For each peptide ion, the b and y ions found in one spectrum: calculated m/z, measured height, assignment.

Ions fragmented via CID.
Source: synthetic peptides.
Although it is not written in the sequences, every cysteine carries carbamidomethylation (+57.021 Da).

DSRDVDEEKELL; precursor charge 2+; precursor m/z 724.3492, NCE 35
203.0663 | 1 (b2)
245.1860 | 2 (y2)
359.1674 | 4 (b3)
374.2286 | 1 (y3)
380.7080 | 1 (y6++)
409.1698 | 1 (b7++)
438.2215 | 1 (y7++)
473.6911 | 1 (b8++)
474.1943 | 9 (b4)
502.3235 | 7 (y4)
537.7385 | 9 (b9++)
545.2692 | 19 (y9++)
573.2627 | 20 (b5)
602.2598 | 77 (b10++)
623.3197 | 2 (y10++)
631.3661 | 10 (y5)
658.8019 | 100 (b11++)
666.8357 | 99 (y11++)
688.2897 | 49 (b6)
760.4087 | 15 (y6)
817.3323 | 32 (b7)
875.4357 | 2 (y7)
946.3748 | 59 (b8)
974.5041 | 5 (y8)
1074.4698 | 28 (b9)
1089.5310 | 2 (y9)
1203.5125 | 5 (b10)
1245.6321 | 1 (y10)
1316.5964 | 1 (b11)

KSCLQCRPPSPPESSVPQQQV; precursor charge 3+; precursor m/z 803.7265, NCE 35
245.1281 | 1 (b4++)
246.1448 | 1 (y2)
309.1574 | 1 (b5++)
374.2034 | 1 (y3)
376.1649 | 1 (b3)
389.1727 | 1 (b6++)
467.2233 | 1 (b7++)
489.2490 | 1 (b4)
502.2620 | 1 (y4)
564.2761 | 1 (b9++)
599.3148 | 26 (y5)
607.7921 | 3 (b10++)
617.3076 | 1 (b5)
656.3185 | 2 (b11++)
698.3832 | 3 (y6)
769.3661 | 3 (b13++)
777.3382 | 2 (b6)
785.4152 | 35 (y7)
812.8821 | 1 (b14++)
856.3982 | 2 (b15++)
872.4472 | 1 (y8)
896.9360 | 6 (y16++)
905.9324 | 100 (b16++)
933.4393 | 1 (b7)
954.4587 | 2 (b17++)
960.9653 | 1 (y17++)
1001.4898 | 1 (y9)
1017.5073 | 1 (y18++)
1018.4880 | 9 (b18++)
1030.4921 | 1 (b8)
1082.5173 | 15 (b19++)
1097.5226 | 1 (y19++)
1098.5426 | 1 (y10)
1127.5448 | 1 (b9)
1146.5466 | 1 (b20++)
1195.5953 | 2 (y11)
1214.5769 | 1 (b10)
1282.6273 | 1 (y12)
1311.6296 | 1 (b11)
1379.6802 | 1 (y13)
1408.6824 | 1 (b12)
1476.7329 | 1 (y14)
1537.7250 | 1 (b13)

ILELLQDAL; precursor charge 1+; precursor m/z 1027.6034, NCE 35
356.2180 | 12 (b3)
446.2245 | 8 (y4)
469.3021 | 18 (b4)
559.3086 | 10 (y5)
582.3861 | 25 (b5)
672.3926 | 9 (y6)
710.4447 | 28 (b6)
801.4352 | 7 (y7)
825.4716 | 48 (b7)
896.5088 | 100 (b8)
914.5193 | 2 (y8)

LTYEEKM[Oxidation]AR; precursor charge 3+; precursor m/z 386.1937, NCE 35
123.5817 | 1 (y2++)
175.1190 | 1 (y1)
197.0994 | 2 (y3++)
215.1390 | 11 (b2)
246.1561 | 1 (y2)
261.1469 | 1 (y4++)
325.6682 | 7 (y5++)
378.2024 | 1 (b3)
390.1895 | 1 (y6++)
393.1915 | 1 (y3)
456.2126 | 1 (b7++)
471.7211 | 100 (y7++)
507.2449 | 1 (b4)
521.2864 | 1 (y4)
522.2449 | 34 (y8++)
636.2875 | 1 (b5)
650.3290 | 1 (y5)
764.3825 | 1 (b6)
779.3716 | 1 (y6)

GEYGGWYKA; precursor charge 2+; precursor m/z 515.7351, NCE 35
187.0713 | 20 (b2)
218.1499 | 11 (y2)
284.1499 | 2 (y4++)
341.1714 | 9 (y6++)
350.1347 | 13 (b3)
381.2133 | 12 (y3)
407.1561 | 10 (b4)
422.7030 | 40 (y7++)
464.1776 | 10 (b5)
471.2112 | 100 (b8++)
487.2243 | 7 (y8++)
567.2925 | 5 (y4)
624.3140 | 9 (y5)
650.2569 | 17 (b6)
681.3355 | 30 (y6)
813.3203 | 38 (b7)
844.3988 | 45 (y7)
941.4152 | 14 (b8)

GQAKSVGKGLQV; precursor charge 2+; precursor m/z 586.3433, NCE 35
186.0873 | 20 (b2)
246.1448 | 12 (y2)
257.1244 | 24 (b3)
286.1635 | 1 (b6++)
301.1870 | 1 (y6++)
350.7213 | 2 (y7++)
359.2289 | 3 (y3)
378.7218 | 1 (b8++)
385.2194 | 11 (b4)
394.2372 | 1 (y8++)
407.2325 | 3 (b9++)
416.2504 | 6 (y4)
458.2847 | 26 (y9++)
463.7745 | 4 (b10++)
472.2514 | 21 (b5)
493.8033 | 47 (y10++)
527.8038 | 49 (b11++)
544.3453 | 13 (y5)
571.3198 | 39 (b6)
601.3668 | 49 (y6)
628.3413 | 8 (b7)
700.4352 | 37 (y7)
756.4363 | 31 (b8)
787.4672 | 100 (y8)
813.4577 | 4 (b9)
915.5622 | 23 (y9)
926.5418 | 48 (b10)
986.5993 | 21 (y10)
1054.6003 | 1 (b11)

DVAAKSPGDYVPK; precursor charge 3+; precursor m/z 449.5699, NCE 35
147.1128 | 1 (y1)
172.1206 | 1 (y3++)
215.1026 | 9 (b2)
243.1396 | 1 (b5++)
244.1656 | 1 (y2)
253.6523 | 1 (y4++)
286.1397 | 1 (b3)
311.1658 | 1 (y5++)
335.1819 | 1 (b7++)
339.6765 | 1 (y6++)
343.2340 | 1 (y3)
357.1768 | 1 (b4)
363.6927 | 1 (b8++)
388.2029 | 1 (y7++)
421.2061 | 1 (b9++)
431.7189 | 1 (y8++)
485.2718 | 1 (b5)
495.7664 | 1 (y9++)
502.7378 | 1 (b10++)
506.2973 | 1 (y4)
531.2849 | 9 (y10++)
552.2720 | 1 (b11++)
566.8035 | 100 (y11++)
572.3038 | 1 (b6)
600.7984 | 1 (b12++)
621.3243 | 1 (y5)
669.3566 | 1 (b7)
678.3457 | 1 (y6)
726.3781 | 1 (b8)
775.3985 | 1 (y7)
841.4050 | 1 (b9)
862.4305 | 1 (y8)
990.5255 | 1 (y9)
1004.4683 | 1 (b10)

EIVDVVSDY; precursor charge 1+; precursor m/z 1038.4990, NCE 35
297.1081 | 1 (y2)
342.2024 | 6 (b3)
384.1401 | 2 (y3)
457.2293 | 22 (b4)
483.2086 | 6 (y4)
556.2977 | 90 (b5)
582.2770 | 7 (y5)
655.3661 | 100 (b6)
697.3039 | 11 (y6)
742.3981 | 31 (b7)
796.3723 | 9 (y7)
857.4251 | 92 (b8)
909.4564 | 1 (y8)

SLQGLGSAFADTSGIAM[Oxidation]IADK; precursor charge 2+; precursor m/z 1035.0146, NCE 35
329.1819 | 2 (b3)
333.1768 | 6 (y3)
386.2034 | 3 (b4)
446.2609 | 14 (y4)
499.2875 | 8 (b5)
556.3090 | 2 (b6)
569.2764 | 4 (y11++)
593.2963 | 15 (y5)
604.7950 | 2 (y12++)
643.3409 | 5 (b7)
664.3334 | 47 (y6)
678.3292 | 8 (y13++)
714.3781 | 14 (b8)
757.3638 | 5 (y15++)
777.4175 | 9 (y7)
834.4390 | 35 (y8)
842.4166 | 10 (y17++)
861.4465 | 19 (b9)
870.9273 | 26 (y18++)
921.4710 | 32 (y9)
932.4836 | 19 (b10)
934.9565 | 53 (y19++)
991.4986 | 36 (y20++)
1022.5187 | 31 (y10)
1047.5105 | 4 (b11)
1137.5457 | 66 (y11)
1148.5582 | 25 (b12)
1208.5828 | 76 (y12)
1235.5902 | 11 (b13)
1292.6117 | 11 (b14)
1355.6511 | 100 (y13)
1405.6958 | 32 (b15)
1426.6882 | 31 (y14)
1476.7329 | 7 (b16)
1513.7203 | 27 (y15)
1570.7417 | 74 (y16)
1623.7683 | 12 (b17)
1683.8258 | 6 (y17)
1736.8524 | 16 (b18)
1740.8473 | 8 (y18)
1807.8895 | 12 (b19)
1868.9059 | 1 (y19)
1922.9164 | 5 (b20)

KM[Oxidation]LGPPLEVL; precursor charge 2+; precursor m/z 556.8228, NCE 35
231.1703 | 7 (y2)
272.1516 | 1 (b5++)
276.1376 | 1 (b2)
320.6780 | 1 (b6++)
360.2129 | 2 (y3)
377.2200 | 1 (b7++)
389.2217 | 5 (b3)
441.7413 | 16 (b8++)
446.2432 | 12 (b4)
473.2970 | 1 (y4)
491.2755 | 100 (b9++)
543.2960 | 1 (b5)
570.3497 | 1 (y5)
640.3487 | 1 (b6)
667.4025 | 8 (y6)
724.4240 | 5 (y7)
753.4327 | 7 (b7)
837.5081 | 2 (y8)
882.4753 | 29 (b8)
981.5438 | 7 (b9)
984.5435 | 1 (y9)

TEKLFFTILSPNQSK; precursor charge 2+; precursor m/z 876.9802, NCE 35
359.1925 | 3 (b3)
362.2034 | 5 (y3)
387.2112 | 2 (y7++)
434.2342 | 1 (b7++)
472.2766 | 19 (b4)
476.2463 | 3 (y4)
494.2771 | 1 (y9++)
547.3182 | 2 (b9++)
573.2991 | 44 (y5)
619.3450 | 20 (b5)
639.3607 | 3 (b11++)
641.3455 | 2 (y11++)
660.3311 | 100 (y6)
696.3821 | 6 (b12++)
760.4114 | 4 (b13++)
761.9351 | 45 (y13++)
766.4134 | 27 (b6)
773.4152 | 57 (y7)
803.9274 | 7 (b14++)
826.4564 | 9 (y14++)
886.4993 | 18 (y8)
980.5452 | 31 (b8)
987.5469 | 39 (y9)
1093.6292 | 62 (b9)
1134.6154 | 47 (y10)
1180.6613 | 32 (b10)
1277.7140 | 2 (b11)
1281.6837 | 45 (y11)
1391.7570 | 5 (b12)
1394.7678 | 21 (y12)
1519.8156 | 6 (b13)
1522.8628 | 1 (y13)
1606.8475 | 9 (b14)